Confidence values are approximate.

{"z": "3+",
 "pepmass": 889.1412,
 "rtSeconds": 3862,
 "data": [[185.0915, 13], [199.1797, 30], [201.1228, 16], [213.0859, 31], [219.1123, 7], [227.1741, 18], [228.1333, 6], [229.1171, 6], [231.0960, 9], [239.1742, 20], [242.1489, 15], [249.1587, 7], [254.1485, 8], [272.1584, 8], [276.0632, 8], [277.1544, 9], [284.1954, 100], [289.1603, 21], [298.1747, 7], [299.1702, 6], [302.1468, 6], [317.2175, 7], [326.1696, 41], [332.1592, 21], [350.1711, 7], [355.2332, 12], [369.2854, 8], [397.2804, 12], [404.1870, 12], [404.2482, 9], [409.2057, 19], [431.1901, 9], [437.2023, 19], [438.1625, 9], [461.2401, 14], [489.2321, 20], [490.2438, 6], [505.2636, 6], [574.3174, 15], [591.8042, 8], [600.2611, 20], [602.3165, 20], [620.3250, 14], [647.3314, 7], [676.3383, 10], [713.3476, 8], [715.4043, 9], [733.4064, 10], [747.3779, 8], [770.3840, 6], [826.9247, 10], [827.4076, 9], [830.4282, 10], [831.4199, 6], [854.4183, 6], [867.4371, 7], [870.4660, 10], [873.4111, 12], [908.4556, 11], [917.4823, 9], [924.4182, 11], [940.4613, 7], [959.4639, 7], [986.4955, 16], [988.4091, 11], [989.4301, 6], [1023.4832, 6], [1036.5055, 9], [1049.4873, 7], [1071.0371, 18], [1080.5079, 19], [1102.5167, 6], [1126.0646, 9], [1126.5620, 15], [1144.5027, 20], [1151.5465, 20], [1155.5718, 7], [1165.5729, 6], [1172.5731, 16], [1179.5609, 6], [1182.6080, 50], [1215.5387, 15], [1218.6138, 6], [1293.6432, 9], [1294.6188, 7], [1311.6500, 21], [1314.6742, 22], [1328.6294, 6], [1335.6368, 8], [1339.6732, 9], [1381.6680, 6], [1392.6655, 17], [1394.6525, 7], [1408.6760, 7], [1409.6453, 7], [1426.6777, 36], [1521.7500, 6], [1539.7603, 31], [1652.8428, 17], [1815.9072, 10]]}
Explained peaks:
284.1954	b3
1182.6080	y11
326.1696	internal-PDI
1426.6777	y13
1539.7603	y14
1311.6500	y12
602.3165	y6-H2O
489.2321	internal-PDIY
1071.0371	y19(2+)
1652.8428	y15
1126.5620	y20-NH3(2+)
620.3250	y6
355.2332	internal-LIQ
397.2804	b4
908.4556	y16(2+)
733.4064	y7
870.4660	y8
1815.9072	y16
826.9247	y15(2+)
1126.0646	y20-H2O(2+)
715.4043	internal-PDIYLL
1293.6432	y12-H2O
404.2482	y4
369.2854	a4
591.8042	y11(2+)
1408.6760	y13-H2O
1294.6188	y12-NH3
1409.6453	y13-NH3
317.2175	y3
505.2636	internal-DIYL
1521.7500	y14-H2O
1165.5729	y11-NH3
770.3840	y14(2+)
Possible sequences:
  AVLIQPDIYLLDEPTNHLSESAVK | 99%
Modifications: none | Calculated mass: 2664.4010 Da | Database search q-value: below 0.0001 | Protein's organism: Phaeodactylum tricornutum | Neutral mass: 2664.402 Da | Residues the ladder does not order: A1-L3, P6-I8, P14-N16, S19-E20, A22-K24

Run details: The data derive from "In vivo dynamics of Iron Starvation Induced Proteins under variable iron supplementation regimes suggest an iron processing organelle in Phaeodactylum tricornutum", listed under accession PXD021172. Species sampled: Phaeodactylum tricornutum. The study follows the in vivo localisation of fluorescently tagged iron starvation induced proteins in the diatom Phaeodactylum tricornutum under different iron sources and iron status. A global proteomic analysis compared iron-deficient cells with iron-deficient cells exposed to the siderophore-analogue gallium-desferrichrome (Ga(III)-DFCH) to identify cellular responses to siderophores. Sample conditions: material: cells. Protease used: trypsin. The spectra were recorded on Q Exactive Plus.